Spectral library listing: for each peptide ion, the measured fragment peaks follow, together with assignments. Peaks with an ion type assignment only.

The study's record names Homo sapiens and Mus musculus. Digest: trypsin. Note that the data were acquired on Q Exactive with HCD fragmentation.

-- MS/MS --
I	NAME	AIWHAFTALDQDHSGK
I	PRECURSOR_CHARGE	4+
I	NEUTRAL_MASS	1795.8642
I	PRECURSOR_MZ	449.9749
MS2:
ion 101.071: 51 (immonium Q)
ion 110.071: 198 (immonium H)
ion 120.081: 225 (immonium F)
ion 129.102: 192 (y(1)-H2O)
ion 130.087: 95 (y(1)-NH3)
ion 145.097: 70 (int. TA-CO)
ion 147.113: 181 (y(1))
ion 157.134: 999 (a(2))
ion 159.092: 191 (immonium W)
ion 173.092: 55 (int. TA)
ion 185.129: 171 (b(2))
ion 187.108: 170 (y(2)-NH3)
ion 191.118: 94 (int. AF-CO)
ion 201.123: 76 (int. LD-CO)
ion 204.135: 79 (y(2))
ion 209.103: 115 (int. HA)
ion 219.113: 62 (int. AF)
ion 229.118: 72 (int. LD)
ion 291.166: 159 (y(3))
ion 324.146: 341 (int. WH)
ion 327.646: 116 (y(6)-NH3++)
ion 393.672: 130 (y(7)++)
ion 395.181: 129 (int. WHA)
ion 428.226: 142 (y(4))
ion 476.227: 69 (y(13)+++)
ion 485.734: 47 (y(9)++)
ion 543.252: 116 (y(5))
ion 653.302: 53 (y(6)-H2O)
ion 654.283: 107 (y(6)-NH3)
ion 671.312: 125 (y(6))
ion 713.840: 51 (y(13)++)
ion 768.329: 58 (y(7)-H2O)
ion 786.338: 335 (y(7))
ion 898.464: 50 (b(8))
ion 899.427: 134 (y(8))
ion 970.457: 59 (y(9))
Probability correct: 99%

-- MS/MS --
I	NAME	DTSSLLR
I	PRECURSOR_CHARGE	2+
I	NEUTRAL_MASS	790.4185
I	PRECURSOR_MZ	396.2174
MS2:
ion 158.092: 102 (y(1)-NH3)
ion 175.119: 580 (y(1))
ion 189.087: 622 (a(2))
ion 199.071: 207 (b(2)-H2O)
ion 217.082: 152 (b(2))
ion 270.143: 66 (int. SSL-H2O)
ion 271.176: 128 (y(2)-NH3)
ion 286.103: 62 (b(3)-H2O)
ion 288.156: 59 (int. SSL)
ion 288.203: 269 (y(2))
ion 401.287: 195 (y(3))
ion 488.320: 390 (y(4))
ion 557.344: 62 (y(5)-H2O)
ion 575.351: 999 (y(5))
Probability correct: 99%

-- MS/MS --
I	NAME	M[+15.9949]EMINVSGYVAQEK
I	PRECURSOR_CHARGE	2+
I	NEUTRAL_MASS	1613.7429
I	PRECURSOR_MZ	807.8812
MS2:
ion 101.071: 92 (immonium Q)
ion 102.055: 57 (immonium E)
ion 104.053: 81 (immonium M)
ion 129.102: 230 (y(1)-H2O)
ion 130.086: 128 (y(1)-NH3)
ion 136.076: 132 (immonium Y)
ion 147.113: 248 (y(1))
ion 200.139: 48 (int. IN-CO)
ion 213.086: 96 (b(2)-CH4SO)
ion 228.134: 58 (int. IN)
ion 249.091: 225 (a(2))
ion 258.108: 56 (int. QE)
ion 258.145: 120 (y(2)-H2O)
ion 259.074: 139 (b(2)-H2O)
ion 276.155: 99 (y(2))
ion 277.085: 801 (b(2))
ion 344.128: 207 (b(3)-CH4SO)
ion 380.131: 51 (a(3))
ion 386.205: 74 (y(3)-H2O)
ion 387.185: 97 (y(3)-NH3)
ion 390.115: 67 (b(3)-H2O)
ion 404.216: 111 (y(3))
ion 407.191: 52 (int. VSGY)
ion 408.126: 999 (b(3))
ion 475.253: 364 (y(4))
ion 493.215: 96 (a(4))
ion 521.209: 99 (b(4))
ion 574.322: 126 (y(5))
ion 734.319: 55 (b(6))
ion 737.387: 54 (y(6))
ion 794.407: 170 (y(7))
ion 881.438: 482 (y(8))
ion 980.507: 159 (y(9))
ion 1094.548: 385 (y(10))
ion 1207.630: 177 (y(11))
ion 1338.672: 85 (y(12))
Probability correct: 99%

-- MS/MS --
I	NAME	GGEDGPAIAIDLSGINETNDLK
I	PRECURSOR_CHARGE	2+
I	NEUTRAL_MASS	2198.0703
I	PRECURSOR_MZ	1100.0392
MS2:
ion 129.102: 99 (y(1)-H2O)
ion 147.113: 123 (y(1))
ion 169.097: 110 (int. PA)
ion 201.123: 100 (int. LS)
ion 226.119: 163 (int. GPA)
ion 229.118: 92 (int. ID)
ion 244.092: 76 (b(3))
ion 260.197: 137 (y(2))
ion 270.110: 73 (int. DGP)
ion 282.180: 91 (int. PAI)
ion 339.203: 111 (int. GPAI)
ion 341.146: 180 (int. DGPA)
ion 353.218: 101 (int. PAIA)
ion 489.269: 132 (y(4))
ion 566.220: 270 (b(7)-H2O)
ion 584.231: 356 (b(7))
ion 590.315: 227 (y(5))
ion 651.313: 139 (y(12)-NH3++)
ion 669.318: 248 (a(8))
ion 679.305: 270 (b(8)-H2O)
ion 697.316: 325 (b(8))
ion 719.355: 104 (y(6))
ion 750.338: 119 (b(9)-H2O)
ion 768.349: 227 (b(9))
ion 833.401: 329 (y(7))
ion 881.434: 95 (b(10))
ion 1003.507: 330 (y(9))
ion 1090.537: 460 (y(10))
ion 1203.620: 294 (y(11))
ion 1318.648: 631 (y(12))
ion 1431.733: 465 (y(13))
ion 1502.772: 999 (y(14))
ion 1615.851: 197 (y(15))
Probability correct: 99%

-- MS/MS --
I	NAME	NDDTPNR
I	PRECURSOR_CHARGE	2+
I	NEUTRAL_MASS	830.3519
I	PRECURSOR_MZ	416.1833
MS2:
ion 112.087: 27 (immonium R-NH3)
ion 158.093: 25 (y(1)-NH3)
ion 175.119: 215 (y(1))
ion 202.082: 205 (a(2))
ion 203.067: 32 (int. DD-CO)
ion 212.067: 41 (b(2)-H2O)
ion 212.103: 31 (int. PN)
ion 213.051: 108 (b(2)-NH3)
ion 217.082: 47 (int. DT)
ion 230.077: 266 (b(2))
ion 231.061: 41 (int. DD)
ion 235.130: 30 (y(4)-H2O++)
ion 272.136: 45 (y(2)-NH3)
ion 289.162: 82 (y(2))
ion 327.093: 30 (b(3)-H2O)
ion 328.078: 63 (b(3)-NH3)
ion 345.105: 49 (b(3))
ion 368.205: 27 (y(3)-H2O)
ion 369.190: 116 (y(3)-NH3)
ion 386.215: 999 (y(3))
ion 469.252: 34 (y(4)-H2O)
ion 470.238: 28 (y(4)-NH3)
ion 487.262: 680 (y(4))
ion 584.278: 104 (y(5)-H2O)
ion 602.290: 452 (y(5))
ion 699.307: 54 (y(6)-H2O)
ion 717.317: 221 (y(6))
Probability correct: 99%

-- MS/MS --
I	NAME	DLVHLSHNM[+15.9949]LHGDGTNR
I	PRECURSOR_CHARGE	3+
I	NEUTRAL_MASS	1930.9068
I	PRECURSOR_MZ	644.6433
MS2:
ion 104.053: 195 (immonium M)
ion 110.071: 999 (immonium H)
ion 175.119: 521 (y(1))
ion 201.123: 653 (a(2))
ion 229.118: 621 (b(2))
ion 378.672: 273 (y(7)++)
ion 447.231: 400 (y(4))
ion 458.737: 182 (b(8)++)
ion 465.247: 272 (b(4))
ion 532.254: 203 (b(9)++)
ion 535.583: 570 (y(14)+++)
ion 578.333: 108 (b(5))
ion 602.283: 112 (y(11)-CH4SO++)
ion 619.279: 534 (y(6))
ion 623.311: 407 (parent-CH4SO+++)
ion 634.284: 123 (y(11)++)
ion 677.799: 357 (y(12)++)
ion 702.342: 207 (y(13)-CH4SO++)
ion 734.343: 350 (y(13)++)
ion 756.338: 315 (y(7))
ion 770.873: 239 (y(14)-CH4SO++)
ion 802.872: 222 (y(14)++)
Probability correct: 99%